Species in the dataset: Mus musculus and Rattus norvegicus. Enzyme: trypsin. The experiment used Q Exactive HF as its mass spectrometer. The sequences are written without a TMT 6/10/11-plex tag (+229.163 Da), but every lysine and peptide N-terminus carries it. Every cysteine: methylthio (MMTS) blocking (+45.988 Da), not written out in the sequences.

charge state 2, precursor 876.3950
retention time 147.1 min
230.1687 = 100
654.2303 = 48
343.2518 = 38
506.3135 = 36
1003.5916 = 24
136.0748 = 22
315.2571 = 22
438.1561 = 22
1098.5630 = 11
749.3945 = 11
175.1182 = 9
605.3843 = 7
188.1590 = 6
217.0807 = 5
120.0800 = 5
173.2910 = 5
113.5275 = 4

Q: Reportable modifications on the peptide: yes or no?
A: Negative.

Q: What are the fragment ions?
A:
y(1) 175.1182
y(3) 438.1561
y(5) 654.2303
b(1) 343.2518
b(2) 506.3135
b(3) 605.3843
b(7) 1098.5630
a(1) 315.2571
TD internal 217.0807
immonium Y 136.0748
whole tag 230.1687

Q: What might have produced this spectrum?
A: LYVYNTDTDNCR - very strong, 99%